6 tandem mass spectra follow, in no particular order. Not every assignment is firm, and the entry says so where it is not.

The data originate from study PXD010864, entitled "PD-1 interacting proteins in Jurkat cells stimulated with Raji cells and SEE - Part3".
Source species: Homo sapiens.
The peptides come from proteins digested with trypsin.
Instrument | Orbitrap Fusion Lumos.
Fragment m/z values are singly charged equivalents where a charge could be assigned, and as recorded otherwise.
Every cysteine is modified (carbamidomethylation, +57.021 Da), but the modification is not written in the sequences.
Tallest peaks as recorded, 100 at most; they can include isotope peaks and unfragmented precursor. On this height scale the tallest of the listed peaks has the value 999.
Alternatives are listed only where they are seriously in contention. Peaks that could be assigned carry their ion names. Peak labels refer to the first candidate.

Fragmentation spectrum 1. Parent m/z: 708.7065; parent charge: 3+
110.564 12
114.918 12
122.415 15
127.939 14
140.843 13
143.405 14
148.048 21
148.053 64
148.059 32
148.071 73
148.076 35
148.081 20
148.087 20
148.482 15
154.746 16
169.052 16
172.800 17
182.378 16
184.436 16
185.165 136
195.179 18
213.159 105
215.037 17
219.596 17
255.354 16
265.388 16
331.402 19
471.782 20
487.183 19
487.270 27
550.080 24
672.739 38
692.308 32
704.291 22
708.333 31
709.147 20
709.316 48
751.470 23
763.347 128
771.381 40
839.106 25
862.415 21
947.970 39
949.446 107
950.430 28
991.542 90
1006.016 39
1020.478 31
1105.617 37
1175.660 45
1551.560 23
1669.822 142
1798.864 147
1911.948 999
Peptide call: unassigned

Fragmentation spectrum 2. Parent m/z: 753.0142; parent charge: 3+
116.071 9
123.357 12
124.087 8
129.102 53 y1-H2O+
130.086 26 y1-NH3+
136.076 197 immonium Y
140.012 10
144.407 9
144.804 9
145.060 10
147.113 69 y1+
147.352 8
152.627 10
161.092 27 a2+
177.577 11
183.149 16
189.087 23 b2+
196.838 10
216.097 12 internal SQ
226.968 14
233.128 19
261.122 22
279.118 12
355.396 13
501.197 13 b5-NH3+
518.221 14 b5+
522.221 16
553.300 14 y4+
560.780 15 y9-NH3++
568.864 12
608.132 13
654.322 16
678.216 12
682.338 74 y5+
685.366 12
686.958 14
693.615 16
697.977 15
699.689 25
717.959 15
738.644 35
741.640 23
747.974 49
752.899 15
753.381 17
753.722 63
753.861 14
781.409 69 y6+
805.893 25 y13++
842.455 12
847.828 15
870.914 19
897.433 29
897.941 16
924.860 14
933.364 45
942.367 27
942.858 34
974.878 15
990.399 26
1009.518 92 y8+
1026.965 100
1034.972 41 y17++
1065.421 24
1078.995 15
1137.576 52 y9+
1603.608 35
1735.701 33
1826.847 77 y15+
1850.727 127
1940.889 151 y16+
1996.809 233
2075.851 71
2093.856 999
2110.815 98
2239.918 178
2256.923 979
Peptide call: TSQNSELN(deam)NMQDLVEDYKK
ID confidence: 50%
Could also be: TSQNSELNN(deam)MQDLVEDYKK [45%]
These differ only in where the modification sits.

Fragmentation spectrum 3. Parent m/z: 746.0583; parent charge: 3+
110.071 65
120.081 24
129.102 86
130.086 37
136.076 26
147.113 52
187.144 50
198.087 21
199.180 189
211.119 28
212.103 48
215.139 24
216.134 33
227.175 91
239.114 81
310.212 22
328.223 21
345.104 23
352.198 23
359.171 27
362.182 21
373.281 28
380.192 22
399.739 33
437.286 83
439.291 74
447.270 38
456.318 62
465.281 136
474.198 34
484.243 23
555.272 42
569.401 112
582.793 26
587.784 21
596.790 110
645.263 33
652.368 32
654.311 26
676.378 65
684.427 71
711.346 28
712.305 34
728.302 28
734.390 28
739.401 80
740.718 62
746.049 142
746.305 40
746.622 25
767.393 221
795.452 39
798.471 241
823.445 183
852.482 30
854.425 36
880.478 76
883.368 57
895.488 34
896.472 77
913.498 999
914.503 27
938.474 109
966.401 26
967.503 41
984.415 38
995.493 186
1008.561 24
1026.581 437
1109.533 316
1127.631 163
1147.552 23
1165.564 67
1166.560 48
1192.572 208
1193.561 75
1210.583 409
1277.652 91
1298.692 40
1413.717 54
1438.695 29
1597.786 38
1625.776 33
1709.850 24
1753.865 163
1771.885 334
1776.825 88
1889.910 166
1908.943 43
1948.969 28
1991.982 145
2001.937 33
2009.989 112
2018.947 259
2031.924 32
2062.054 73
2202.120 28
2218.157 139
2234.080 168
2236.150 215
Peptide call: none found

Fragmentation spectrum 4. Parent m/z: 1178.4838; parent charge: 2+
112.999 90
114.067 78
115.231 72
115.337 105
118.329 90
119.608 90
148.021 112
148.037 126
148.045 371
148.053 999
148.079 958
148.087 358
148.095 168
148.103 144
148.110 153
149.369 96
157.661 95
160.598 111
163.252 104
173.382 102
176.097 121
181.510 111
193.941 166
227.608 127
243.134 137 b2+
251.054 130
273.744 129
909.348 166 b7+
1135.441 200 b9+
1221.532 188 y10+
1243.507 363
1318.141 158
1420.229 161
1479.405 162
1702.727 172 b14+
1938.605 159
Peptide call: IEEEEQEPEPPEPFEYIDD, carrying a sodium ion in place of a proton (+21.982 Da) at an undetermined site
ID confidence: 40%

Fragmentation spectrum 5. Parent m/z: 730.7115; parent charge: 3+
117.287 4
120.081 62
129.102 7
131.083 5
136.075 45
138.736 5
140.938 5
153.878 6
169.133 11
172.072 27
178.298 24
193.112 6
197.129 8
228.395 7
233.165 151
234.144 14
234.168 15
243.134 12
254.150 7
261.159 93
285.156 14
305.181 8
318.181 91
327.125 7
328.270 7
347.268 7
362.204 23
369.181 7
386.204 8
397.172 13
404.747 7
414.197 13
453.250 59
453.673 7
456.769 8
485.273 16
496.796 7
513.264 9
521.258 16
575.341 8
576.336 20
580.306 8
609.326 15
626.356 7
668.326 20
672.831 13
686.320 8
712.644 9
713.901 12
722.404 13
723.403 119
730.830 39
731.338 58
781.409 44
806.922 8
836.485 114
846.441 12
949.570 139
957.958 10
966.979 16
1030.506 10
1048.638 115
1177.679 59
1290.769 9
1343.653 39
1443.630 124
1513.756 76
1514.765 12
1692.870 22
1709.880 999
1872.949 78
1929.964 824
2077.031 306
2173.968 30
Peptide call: unknown

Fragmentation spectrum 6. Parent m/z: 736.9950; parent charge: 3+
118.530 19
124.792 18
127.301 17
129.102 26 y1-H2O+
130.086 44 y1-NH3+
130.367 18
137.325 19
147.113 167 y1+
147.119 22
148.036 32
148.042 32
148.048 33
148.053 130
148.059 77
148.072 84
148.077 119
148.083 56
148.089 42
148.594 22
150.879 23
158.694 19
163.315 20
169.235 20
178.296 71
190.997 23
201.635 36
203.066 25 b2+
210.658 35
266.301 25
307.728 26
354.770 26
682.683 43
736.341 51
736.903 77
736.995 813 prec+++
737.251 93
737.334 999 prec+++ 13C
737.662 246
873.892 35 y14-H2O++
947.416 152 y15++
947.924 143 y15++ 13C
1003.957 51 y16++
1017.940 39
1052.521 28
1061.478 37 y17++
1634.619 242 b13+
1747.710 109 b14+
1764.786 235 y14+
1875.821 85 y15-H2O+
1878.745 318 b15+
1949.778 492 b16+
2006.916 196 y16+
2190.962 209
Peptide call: SDLEMQYETLQEELMALK, carrying a calcium ion in place of two protons (+37.947 Da) at an undetermined site
ID confidence: 90%